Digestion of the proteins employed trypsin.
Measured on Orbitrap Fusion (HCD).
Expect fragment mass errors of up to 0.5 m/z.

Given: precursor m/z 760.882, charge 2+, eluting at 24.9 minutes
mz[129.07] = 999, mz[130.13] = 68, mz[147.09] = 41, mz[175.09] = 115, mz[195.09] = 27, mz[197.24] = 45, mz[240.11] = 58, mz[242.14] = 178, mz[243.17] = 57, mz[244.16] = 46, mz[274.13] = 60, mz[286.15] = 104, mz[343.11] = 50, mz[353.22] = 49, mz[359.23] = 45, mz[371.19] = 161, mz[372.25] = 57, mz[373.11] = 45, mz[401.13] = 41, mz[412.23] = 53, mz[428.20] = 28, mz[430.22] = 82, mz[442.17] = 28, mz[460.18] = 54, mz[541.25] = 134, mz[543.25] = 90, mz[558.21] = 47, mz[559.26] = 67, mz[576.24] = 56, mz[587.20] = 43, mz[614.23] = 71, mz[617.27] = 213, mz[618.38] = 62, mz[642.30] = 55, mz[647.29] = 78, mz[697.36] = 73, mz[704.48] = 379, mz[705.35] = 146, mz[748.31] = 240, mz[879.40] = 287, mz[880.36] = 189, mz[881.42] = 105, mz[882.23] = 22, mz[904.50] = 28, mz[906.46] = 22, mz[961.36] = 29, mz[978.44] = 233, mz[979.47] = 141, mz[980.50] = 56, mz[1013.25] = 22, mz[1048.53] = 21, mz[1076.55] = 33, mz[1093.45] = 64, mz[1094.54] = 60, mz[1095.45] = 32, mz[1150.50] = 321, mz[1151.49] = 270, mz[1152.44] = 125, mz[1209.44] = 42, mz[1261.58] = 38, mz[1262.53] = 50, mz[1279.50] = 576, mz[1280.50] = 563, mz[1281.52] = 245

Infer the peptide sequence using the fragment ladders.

The precursor ion (m/z 760.882, charge 2+) has a neutral mass of 1519.749 Da.

Take water plus a proton (19.018) as the start and read the y series from the C-terminus:
y1 175.09: +156.07 = R
y ion 617.27: +442.18 = an unresolved gap
y ion 748.31: +131.04 = M
y ion 879.40: +131.09 = M
y ion 978.44: +99.04 = V
y ion 1093.45: +115.01 = D
y ion 1150.50: +57.05 = G
y ion 1279.50: +129.00 = E
From the final y ion to the whole peptide (MH+): 241.26 = a mass that would fit K/Q + L/I

b ions read from the N-terminal end; the starting point is a proton (1.007):
b2 242.14: +241.13 = a mass that would fit K/Q + L/I
b3 371.19: +129.05 = E
b4 428.20: +57.01 = G
b5 543.25: +115.05 = D
b6 642.30: +99.05 = V
b8 904.50: +262.20 = a mass that would fit D + F, or D + M(+15.99), or M + M, or V + Y
b9 961.36: +56.86 = G
b10 1048.53: +87.17 = S

Between the cleavages of b 1048.53 and y 175.09, by the precursor mass: 298.14 = an unresolved gap

What the steps support is [241.13 Da]EGDVMMGS[298.14 Da]R; they leave the rest open.

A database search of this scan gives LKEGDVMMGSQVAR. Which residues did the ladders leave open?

Gap 241.13 -> LK (241.179)
Gap 298.14 -> QVA (298.164)
Its calculated mass is 1519.749 Da, and the precursor gives 1519.749.

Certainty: 99%
Marked peaks:
| m/z | ion |
|---|---|
| 175.09 | y(1) |
| 242.14 | b(2) |
| 343.11 | a(3) |
| 353.22 | b(3)-H2O |
| 371.19 | b(3) |
| 372.25 | b(3) M+1 |
| 428.20 | b(4) |
| 543.25 | b(5) |
| 614.23 | a(6) |
| 617.27 | y(6) |
| 618.38 | y(6) M+1 |
| 642.30 | b(6) |
| 704.48 | y(13)(2+) |
| 748.31 | y(7) |
| 879.40 | y(8) |
| 880.36 | y(8) M+1 |
| 904.50 | b(8) |
| 961.36 | b(9) |
| 978.44 | y(9) |
| 979.47 | y(9) M+1 |
| 1048.53 | b(10) |
| 1076.55 | y(10)-NH3 |
| 1093.45 | y(10) |
| 1150.50 | y(11) |
| 1151.49 | y(11) M+1 |
| 1261.58 | y(12)-H2O |
| 1262.53 | y(12)-NH3 |
| 1279.50 | y(12) |
| 1280.50 | y(12) M+1 |